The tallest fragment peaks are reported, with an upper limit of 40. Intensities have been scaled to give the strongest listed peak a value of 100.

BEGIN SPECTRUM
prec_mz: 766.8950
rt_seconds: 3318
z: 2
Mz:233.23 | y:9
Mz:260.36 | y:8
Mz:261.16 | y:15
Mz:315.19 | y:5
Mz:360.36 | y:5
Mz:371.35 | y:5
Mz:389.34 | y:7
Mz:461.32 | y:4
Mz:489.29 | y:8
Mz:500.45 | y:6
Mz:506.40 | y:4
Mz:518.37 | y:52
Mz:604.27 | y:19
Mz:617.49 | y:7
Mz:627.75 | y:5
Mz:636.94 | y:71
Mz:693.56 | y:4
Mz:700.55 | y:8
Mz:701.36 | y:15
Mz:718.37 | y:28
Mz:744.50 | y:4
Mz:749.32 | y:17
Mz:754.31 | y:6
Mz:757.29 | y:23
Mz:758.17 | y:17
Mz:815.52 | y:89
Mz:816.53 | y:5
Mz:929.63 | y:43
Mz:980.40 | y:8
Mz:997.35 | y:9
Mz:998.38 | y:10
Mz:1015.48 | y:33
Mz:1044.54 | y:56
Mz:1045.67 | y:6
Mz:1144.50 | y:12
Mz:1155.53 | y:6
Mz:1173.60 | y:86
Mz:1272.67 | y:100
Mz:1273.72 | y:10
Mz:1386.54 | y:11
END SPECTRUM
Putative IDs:
#1 FIVEDNPTVEELK | 99%
Molecular formula: C69H109N15O24 | Intensity explained: 88% | Bonds covered: 11 of 12 | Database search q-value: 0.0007 | Order taken from the database: P7-T8
Matched peaks: a2 = 233.23 | y2 = 260.36 | b2 = 261.16 | b3 = 360.36 | y3-H2O = 371.35 | y3 = 389.34 | a4 = 461.32 | b4 = 489.29 | y4-H2O = 500.45 | y4 = 518.37 | b5 = 604.27 | y5 = 617.49 | y11-H2O^2+ = 627.75 | y11^2+ = 636.94 | y12^2+ = 693.56 | b6-NH3 or y6-NH3 = 701.36 | b6 or y6 = 718.37 | y7 = 815.52 | y7 isotope = 816.53 | y8 = 929.63 | b9-H2O = 997.35 | b9-NH3 = 998.38 | b9 = 1015.48 | y9 = 1044.54 | y9 isotope = 1045.67 | b10 = 1144.50 | y10-H2O = 1155.53 | y10 = 1173.60 | y11 = 1272.67 | b12 = 1386.54

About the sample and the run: In terms of species, the sample is from Bacteroides thetaiotaomicron. The sample: strain: 3731. The peptides come from proteins digested with trypsin. MS2 spectra: CID, acquired on LTQ Orbitrap Classic. Fragment tolerance: 0.5 m/z.